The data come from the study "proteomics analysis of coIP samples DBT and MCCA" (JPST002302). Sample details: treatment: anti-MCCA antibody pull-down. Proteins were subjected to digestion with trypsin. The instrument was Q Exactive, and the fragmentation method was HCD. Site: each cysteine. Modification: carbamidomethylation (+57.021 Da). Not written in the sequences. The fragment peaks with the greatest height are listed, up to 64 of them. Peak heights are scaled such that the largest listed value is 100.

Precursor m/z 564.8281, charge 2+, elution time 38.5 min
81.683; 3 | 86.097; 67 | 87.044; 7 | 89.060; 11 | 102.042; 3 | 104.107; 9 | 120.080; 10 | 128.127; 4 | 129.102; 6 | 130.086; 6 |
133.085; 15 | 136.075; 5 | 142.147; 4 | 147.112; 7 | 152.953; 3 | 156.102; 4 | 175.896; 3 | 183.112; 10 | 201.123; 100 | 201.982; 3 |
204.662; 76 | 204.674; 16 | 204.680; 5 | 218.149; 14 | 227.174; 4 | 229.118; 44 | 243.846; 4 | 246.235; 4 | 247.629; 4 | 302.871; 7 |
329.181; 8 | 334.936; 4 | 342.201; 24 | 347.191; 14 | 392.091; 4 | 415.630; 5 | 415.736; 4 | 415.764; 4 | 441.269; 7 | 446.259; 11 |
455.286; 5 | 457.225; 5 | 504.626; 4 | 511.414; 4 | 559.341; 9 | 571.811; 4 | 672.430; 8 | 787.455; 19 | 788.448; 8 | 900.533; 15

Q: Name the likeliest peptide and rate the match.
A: DLLDLLVEAK [99%]

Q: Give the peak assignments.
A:
y1: 147.112
y2: 218.149
y3: 347.191
y4: 446.259
y5: 559.341
y6: 672.430
y7: 787.455
y8: 900.533
b2: 229.118
b3: 342.201
b4: 457.225
y1-H2O: 129.102
y1-NH3: 130.086
y3-H2O: 329.181
a2: 201.123
int. LL: 227.174
int. DLLV: 441.269
int. LLDL: 455.286
Imm-L/I: 86.097

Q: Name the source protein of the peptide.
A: Putative ATP-dependent RNA helicase Pl10 (D1Pas1, P16381), residues 554 to 563 (shared; other genes: 2).